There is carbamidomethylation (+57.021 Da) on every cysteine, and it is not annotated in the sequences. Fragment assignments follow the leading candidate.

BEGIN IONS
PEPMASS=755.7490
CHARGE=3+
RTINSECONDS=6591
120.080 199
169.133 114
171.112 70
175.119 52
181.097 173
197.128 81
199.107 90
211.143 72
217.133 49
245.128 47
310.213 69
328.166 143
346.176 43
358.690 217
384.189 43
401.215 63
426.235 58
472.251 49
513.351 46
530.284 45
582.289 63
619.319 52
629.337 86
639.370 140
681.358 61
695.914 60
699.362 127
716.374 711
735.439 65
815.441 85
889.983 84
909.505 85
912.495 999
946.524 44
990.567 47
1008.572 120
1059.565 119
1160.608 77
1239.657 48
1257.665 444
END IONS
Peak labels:
175.119,y1+
401.215,y3+
472.251,y4+
619.319,y5+
716.374,y6+
358.690,y6++
815.441,y7+
912.495,y8+
1059.565,y9+
530.284,y9++
1160.608,y10+
1257.665,y11+
629.337,y11++
699.362,b8+
909.505,b10+
1008.572,b11+
384.189,y3-NH3+
1239.657,y11-H2O+
889.983,y17-NH3++
681.358,b8-H2O+
990.567,b11-H2O+
169.133,internal PV-CO
171.112,internal PT-CO
181.097,internal PT-H2O
197.128,internal PV
199.107,internal PT
211.143,internal PL
217.133,internal FP-CO
245.128,internal FP
310.213,internal PLV
328.166,internal PTF-H2O
346.176,internal PTF
426.235,internal PVSAA
120.080,immonium F
Top candidate: VSSPVSAAPLVPTFPVPFAPER (prob. 99%)
Modifications: none; Chemical formula: C107H165N25O29; Calculated mass: 2264.2205 Da; Error: +2.1 ppm; Backbone bonds with an ion: 12 of 21; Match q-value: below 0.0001; Protein match: RFTS domain-containing protein (TGME49_228120, S8GFS8); Organism: Toxoplasma gondii

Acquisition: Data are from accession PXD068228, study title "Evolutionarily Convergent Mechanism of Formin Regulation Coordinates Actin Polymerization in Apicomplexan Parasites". The sample is from Toxoplasma gondii ME49. Sample conditions: strain: ME49; extract: in-gel tryptic digest. Proteins were subjected to digestion with trypsin. Instrument | Orbitrap Eclipse.